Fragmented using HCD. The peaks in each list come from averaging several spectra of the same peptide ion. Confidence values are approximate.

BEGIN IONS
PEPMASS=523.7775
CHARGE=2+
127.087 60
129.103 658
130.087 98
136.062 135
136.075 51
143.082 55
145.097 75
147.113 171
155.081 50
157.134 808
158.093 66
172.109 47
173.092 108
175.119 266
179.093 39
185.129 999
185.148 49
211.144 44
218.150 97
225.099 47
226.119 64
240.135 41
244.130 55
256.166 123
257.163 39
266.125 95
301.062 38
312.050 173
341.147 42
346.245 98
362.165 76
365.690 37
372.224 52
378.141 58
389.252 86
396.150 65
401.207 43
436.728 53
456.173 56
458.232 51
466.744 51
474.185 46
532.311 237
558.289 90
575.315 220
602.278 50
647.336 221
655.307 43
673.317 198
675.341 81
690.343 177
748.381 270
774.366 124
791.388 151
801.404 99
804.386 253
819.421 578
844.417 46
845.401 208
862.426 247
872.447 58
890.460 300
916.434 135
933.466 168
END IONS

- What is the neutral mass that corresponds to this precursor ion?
  With 1.00728 as the proton mass, (m/z − 1.00728) × 2 = 1045.540 Da.

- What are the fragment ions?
  y1 +K 147.113
y2 +A 218.150
y3 +K 346.245
y5 +GE 532.311
y6 +D 647.336
y7 +T[Carbamyl] 791.388
y8 +A 862.426
y9 +A 933.466
b2 +IA 185.129
b3 +A 256.166
y1-H2O 129.103
y1-NH3 130.087
y7-NH3 774.366
y8-H2O 844.417
y8-NH3 845.401
y9-NH3 916.434
y9-H2O²⁺ 458.232
a2 157.134
internal-AA 143.082

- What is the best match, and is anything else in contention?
  - IAAT[Carbamyl]DGEKAK (99%)

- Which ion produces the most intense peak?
  Assignment for m/z 185.129: b2, i.e. the first 2 residues (IA), charge 1+.

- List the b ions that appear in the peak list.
  b2 and b3.

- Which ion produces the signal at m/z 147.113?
  m/z 147.113 corresponds to y1, i.e. the last residue (K), charge 1+.